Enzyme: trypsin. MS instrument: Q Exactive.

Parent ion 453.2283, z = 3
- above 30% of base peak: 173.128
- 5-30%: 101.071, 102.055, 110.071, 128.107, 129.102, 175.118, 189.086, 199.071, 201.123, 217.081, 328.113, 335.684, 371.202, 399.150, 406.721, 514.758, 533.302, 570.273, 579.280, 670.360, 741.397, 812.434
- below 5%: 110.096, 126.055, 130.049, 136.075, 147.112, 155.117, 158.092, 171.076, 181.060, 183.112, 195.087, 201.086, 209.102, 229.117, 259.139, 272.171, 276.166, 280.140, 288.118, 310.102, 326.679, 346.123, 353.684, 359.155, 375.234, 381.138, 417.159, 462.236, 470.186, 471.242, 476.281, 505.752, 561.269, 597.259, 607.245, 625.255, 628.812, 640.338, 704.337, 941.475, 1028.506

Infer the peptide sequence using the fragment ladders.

Precursor: m/z 453.2283; charge: 3+; neutral mass: 1356.663 Da.

y series, read from the C-terminus, starting from water plus a proton (19.018):
y1 175.118: +156.100 = R
y2 276.166: +101.048 = T
y3 375.234: +99.068 = V
y4 476.281: +101.047 = T
y5 533.302: +57.021 = G
y6 670.360: +137.058 = H
y7 741.397: +71.037 = A
y8 812.434: +71.037 = A
y9 941.475: +129.041 = E
y10 1028.506: +87.031 = S
The last y ion falls 329.16 short of MH+, which corresponds to an open gap

Combined: {329.16}SEAAHGTVTR. These steps give only the mass of each gap.

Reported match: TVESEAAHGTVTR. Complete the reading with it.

TVE accounts for the 329.16 gap (calc. 329.159).
The peptide's calculated mass is 1356.663 Da.

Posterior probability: 99%
Fragment assignments: y(1) = 175.118, y(2) = 276.166, y(3) = 375.234, y(4) = 476.281, y(5) = 533.302, y(6) = 670.360, y(6)++ = 335.684, y(7) = 741.397, y(7)++ = 371.202, y(8) = 812.434, y(8)++ = 406.721, y(9) = 941.475, y(9)++ = 471.242, y(10) = 1028.506, y(10)++ = 514.758, y(11)++ = 579.280, y(12)++ = 628.812, b(2) = 201.123, y(1)-NH3 = 158.092, y(2)-NH3 = 259.139, y(6)-H2O++ = 326.679, y(9)-H2O++ = 462.236, y(10)-H2O++ = 505.752, y(11)-H2O++ = 570.273, b(2)-H2O = 183.112, a(2) = 173.128, ES-CO internal = 189.086, HG internal = 195.087, ES-H2O internal = 199.071, EA internal = 201.086, AH internal = 209.102, ES internal = 217.081, VE internal = 229.117, AAH internal = 280.140, SEA internal = 288.118, ESE-H2O internal = 328.113, ESE internal = 346.123, SEAA internal = 359.155, ESEA internal = 417.159, imm E = 102.055, imm H = 110.071